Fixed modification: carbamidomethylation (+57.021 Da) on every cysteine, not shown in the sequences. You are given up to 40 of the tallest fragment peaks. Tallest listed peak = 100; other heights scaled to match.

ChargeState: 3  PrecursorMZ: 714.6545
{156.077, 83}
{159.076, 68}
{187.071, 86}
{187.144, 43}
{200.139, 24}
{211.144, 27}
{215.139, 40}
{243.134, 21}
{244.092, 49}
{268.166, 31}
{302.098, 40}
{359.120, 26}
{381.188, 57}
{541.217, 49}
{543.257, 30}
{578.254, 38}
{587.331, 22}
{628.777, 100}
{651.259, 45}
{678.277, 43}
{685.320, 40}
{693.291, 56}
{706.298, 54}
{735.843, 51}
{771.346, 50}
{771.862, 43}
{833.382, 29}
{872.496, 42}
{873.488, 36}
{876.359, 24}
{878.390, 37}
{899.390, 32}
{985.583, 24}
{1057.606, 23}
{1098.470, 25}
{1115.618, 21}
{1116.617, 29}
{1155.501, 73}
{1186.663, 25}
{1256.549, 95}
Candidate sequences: {"GEGDELATITGGYSLHCPQH": "99%"}
Modifications: only the fixed ones | Molecular formula: C90H136N26O33S | Precursor mass error: -3.1 ppm | Matched intensity: 61% | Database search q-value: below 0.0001 | Protein: DUF1707 domain-containing protein (F7D13_16295, A0ABX6EKZ5) | Residues: 118-137 | Neutral mass: 2140.942 Da | Stretches of unproven order: G1-E2, E5-A7, G12-Y13, S14-L15, P18-Q19
Interpreted peaks: 156.077 y1 +H, 381.188 y3 +PQ, 541.217 y4 +C, 678.277 y5 +H, 878.390 y7 +SL, 1098.470 y9 +GY, 1155.501 y10 +G, 578.254 y10^2+, 1256.549 y11 +T, 628.777 y11^2+, 685.320 y12^2+ +I, 735.843 y13^2+ +T, 187.071 b2 +GE, 244.092 b3 +G, 359.120 b4 +D, 159.076 a2, 187.144 int. TI-CO, 215.139 int. TI, 243.134 int. EL, 302.098 int. EGD

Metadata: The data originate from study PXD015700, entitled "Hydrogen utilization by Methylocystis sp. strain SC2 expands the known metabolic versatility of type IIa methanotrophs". The sample was prepared from Methylocystis hydrogenophila. Recorded for this sample: strain: SC2; material: cells. The digest was prepared with trypsin. Instrument for these spectra: Q Exactive.